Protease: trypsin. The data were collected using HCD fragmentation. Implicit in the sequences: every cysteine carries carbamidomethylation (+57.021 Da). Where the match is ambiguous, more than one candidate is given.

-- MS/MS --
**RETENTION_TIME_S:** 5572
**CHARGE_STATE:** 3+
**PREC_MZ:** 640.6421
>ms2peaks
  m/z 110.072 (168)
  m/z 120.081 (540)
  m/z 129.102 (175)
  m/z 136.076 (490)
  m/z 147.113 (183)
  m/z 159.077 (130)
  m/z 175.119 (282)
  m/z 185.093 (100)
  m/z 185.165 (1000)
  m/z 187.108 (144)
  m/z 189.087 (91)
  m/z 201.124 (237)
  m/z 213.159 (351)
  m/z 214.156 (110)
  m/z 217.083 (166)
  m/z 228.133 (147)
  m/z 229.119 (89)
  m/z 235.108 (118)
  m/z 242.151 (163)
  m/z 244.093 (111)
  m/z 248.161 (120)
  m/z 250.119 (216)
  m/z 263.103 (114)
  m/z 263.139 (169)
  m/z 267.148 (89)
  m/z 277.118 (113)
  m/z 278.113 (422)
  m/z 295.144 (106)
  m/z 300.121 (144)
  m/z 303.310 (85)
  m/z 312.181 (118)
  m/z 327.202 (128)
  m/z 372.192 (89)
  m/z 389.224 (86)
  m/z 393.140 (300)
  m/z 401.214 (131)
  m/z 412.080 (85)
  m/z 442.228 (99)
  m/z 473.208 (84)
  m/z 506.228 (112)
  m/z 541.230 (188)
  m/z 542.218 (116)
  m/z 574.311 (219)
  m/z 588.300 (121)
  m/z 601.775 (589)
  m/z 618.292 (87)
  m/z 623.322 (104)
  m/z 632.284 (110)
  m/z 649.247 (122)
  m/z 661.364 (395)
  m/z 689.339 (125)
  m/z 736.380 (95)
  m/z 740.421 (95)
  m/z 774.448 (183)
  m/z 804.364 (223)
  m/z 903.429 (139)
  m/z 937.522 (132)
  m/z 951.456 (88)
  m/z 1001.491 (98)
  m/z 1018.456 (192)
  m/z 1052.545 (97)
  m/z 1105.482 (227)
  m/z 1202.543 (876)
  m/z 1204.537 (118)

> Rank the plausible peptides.
VINYDLPSDVDDYVHR
Conf.: 0.99

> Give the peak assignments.
| m/z | ion |
|---|---|
| 110.072 | imm. H |
| 136.076 | imm. Y |
| 175.119 | y1 |
| 185.093 | internal PS |
| 185.165 | a2 |
| 201.124 | internal DL-CO |
| 213.159 | b2 |
| 228.133 | internal IN |
| 229.119 | internal DL |
| 250.119 | internal NY-CO |
| 263.139 | internal YV |
| 278.113 | internal NY |
| 300.121 | internal PSD |
| 312.181 | y2 |
| 327.202 | b3 |
| 393.140 | internal NYD |
| 574.311 | y4 |
| 601.775 | y10++ |
| 689.339 | y5 |
| 804.364 | y6 |
| 903.429 | y7 |
| 1018.456 | y8 |
| 1105.482 | y9 |
| 1202.543 | y10 |